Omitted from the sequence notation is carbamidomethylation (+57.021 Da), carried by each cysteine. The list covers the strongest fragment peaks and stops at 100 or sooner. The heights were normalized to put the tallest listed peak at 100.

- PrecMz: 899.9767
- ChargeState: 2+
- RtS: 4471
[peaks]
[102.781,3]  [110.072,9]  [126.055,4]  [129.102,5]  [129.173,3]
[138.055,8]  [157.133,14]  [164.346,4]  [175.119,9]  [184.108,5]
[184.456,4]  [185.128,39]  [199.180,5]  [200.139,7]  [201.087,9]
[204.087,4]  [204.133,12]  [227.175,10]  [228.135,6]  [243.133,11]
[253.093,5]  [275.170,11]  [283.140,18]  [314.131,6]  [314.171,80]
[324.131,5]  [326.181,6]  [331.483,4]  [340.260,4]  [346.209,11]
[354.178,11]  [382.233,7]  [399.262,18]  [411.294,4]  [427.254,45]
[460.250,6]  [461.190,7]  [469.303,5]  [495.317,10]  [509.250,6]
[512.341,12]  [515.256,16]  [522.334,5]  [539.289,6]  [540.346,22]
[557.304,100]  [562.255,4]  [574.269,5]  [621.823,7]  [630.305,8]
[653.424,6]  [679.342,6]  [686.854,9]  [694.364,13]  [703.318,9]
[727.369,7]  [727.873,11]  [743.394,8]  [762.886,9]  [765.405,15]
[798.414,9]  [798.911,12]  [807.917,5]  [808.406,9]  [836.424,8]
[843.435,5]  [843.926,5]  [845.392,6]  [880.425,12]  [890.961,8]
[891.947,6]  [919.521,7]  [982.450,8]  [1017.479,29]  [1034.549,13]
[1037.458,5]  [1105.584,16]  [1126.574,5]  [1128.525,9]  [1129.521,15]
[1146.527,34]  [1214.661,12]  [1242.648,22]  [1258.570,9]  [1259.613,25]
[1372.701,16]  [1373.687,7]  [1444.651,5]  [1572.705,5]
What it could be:
1. LAELLLEHDAHPNAAGK 99%
Modifications: none; Elemental formula: C79H127N23O25; Error: +0.8 ppm; From protein: Ankyrin-1 (Ank1, Q02357); Neutral mass: 1797.939 Da; Order not fixed by the main ion series: G16-K17
Labelled peaks: 557.304 -> y6, 314.171 -> b3, 427.254 -> b4, 185.128 -> b2, 1146.527 -> y11, 1017.479 -> y10, 1259.613 -> y12, 540.346 -> b5, 1242.648 -> b11, 283.140 -> int(PNA), 399.262 -> a4, 1372.701 -> y13, 1105.584 -> b10, 765.405 -> y8, 157.133 -> a2, 694.364 -> y7, 1034.549 -> b9, 798.911 -> y15-H2O(2+), 880.425 -> y9, 512.341 -> a5, 204.133 -> y2, 727.873 -> b13(2+)+i, 243.133 -> int(EL), 354.178 -> int(PNAA), 346.209 -> y4, 275.170 -> y3, 227.175 -> int(LL), 762.886 -> b14(2+), 1128.525 -> y11-H2O, 201.087 -> int(AE), 798.414 -> b15(2+), 686.854 -> y13(2+), 110.072 -> imm H, 890.961 -> parent-H2O(2+), 630.305 -> y12(2+), 743.394 -> y14(2+), 919.521 -> b8, 461.190 -> int(HDAH), 621.823 -> b11(2+), 727.369 -> b13(2+), 653.424 -> b6, 509.250 -> y10(2+), 460.250 -> y5, 522.334 -> b5-H2O, 324.131 -> int(HDA), 469.303 -> int(ELLL), 129.102 -> y1-H2O, 199.180 -> int(LL-CO), 843.435 -> y16(2+), 253.093 -> int(HD), 807.917 -> y15(2+), 340.260 -> int(LLL)

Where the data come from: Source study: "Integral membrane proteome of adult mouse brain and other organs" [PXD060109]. The sample under study is from Mus musculus. Sample details: genotype: wild type; material: spleen; extract: integral membrane fraction (carbonate-extracted); time: adult. The sample was digested using trypsin.